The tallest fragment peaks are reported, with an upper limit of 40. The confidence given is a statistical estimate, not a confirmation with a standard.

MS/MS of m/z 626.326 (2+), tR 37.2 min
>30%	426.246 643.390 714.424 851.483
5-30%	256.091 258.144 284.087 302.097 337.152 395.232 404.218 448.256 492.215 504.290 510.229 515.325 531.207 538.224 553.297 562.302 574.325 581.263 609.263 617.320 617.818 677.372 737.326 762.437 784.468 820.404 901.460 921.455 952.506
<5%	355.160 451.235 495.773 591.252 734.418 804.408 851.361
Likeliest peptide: EDGVHAQNLIR
Confidence in the match: high
Next best: none in contention
Mods: none
Monoisotopic mass: 1250.6367 Da
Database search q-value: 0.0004
Protein: T-complex protein 1 subunit eta (CCT7, Q9SF16)
Order not fixed by the main ion series: E1-D2, L9-R11
Identified fragments:
515.325  y4
643.390  y5
714.424  y6
851.483  y7
426.246  y7^2
504.290  y9^2
302.097  b3
538.224  b5
609.263  b6
737.326  b7
851.361  b8
495.773  y9-NH3^2
553.297  y10-NH3^2
284.087  b3-H2O
591.252  b6-H2O
510.229  a5
581.263  a6
617.320  precursor-H2O^2
617.818  precursor-NH3^2

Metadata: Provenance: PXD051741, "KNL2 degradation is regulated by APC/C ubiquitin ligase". The sample derives from Arabidopsis thaliana. Conditions of this sample: extract: IgG bead affinity purification, in-gel tryptic digest. The digestion used trypsin. Tandem mass spectra were obtained on maXis.